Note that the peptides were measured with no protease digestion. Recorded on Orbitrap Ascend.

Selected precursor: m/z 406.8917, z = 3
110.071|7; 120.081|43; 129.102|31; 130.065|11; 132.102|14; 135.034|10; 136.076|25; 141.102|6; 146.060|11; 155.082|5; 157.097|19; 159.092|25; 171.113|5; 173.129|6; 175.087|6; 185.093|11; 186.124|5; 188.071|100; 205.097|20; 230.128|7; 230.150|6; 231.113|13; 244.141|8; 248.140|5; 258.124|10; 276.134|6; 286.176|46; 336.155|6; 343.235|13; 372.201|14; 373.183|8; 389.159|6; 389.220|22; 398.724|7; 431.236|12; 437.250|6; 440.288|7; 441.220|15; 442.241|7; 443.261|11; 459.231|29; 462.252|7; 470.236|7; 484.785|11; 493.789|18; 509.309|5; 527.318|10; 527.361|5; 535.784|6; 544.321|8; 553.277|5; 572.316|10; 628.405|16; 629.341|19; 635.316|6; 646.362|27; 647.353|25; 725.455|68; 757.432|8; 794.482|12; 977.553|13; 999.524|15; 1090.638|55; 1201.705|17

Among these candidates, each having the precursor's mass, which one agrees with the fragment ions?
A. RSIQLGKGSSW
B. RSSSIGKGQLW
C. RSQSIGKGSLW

Answer: C
b and y ions matched: 2 for A, 2 for B and 8 for C.

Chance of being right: 99%
Peak assignments:
459.23 b4
159.09 imm(W)
647.35 y6
205.10 y1
629.34 b6
441.22 b4-H2O
372.20 b3
431.24 a4
572.32 b5
544.32 a5
757.43 b7
244.14 b2
398.72 b8-H2O^2+
442.24 b9-H2O^2+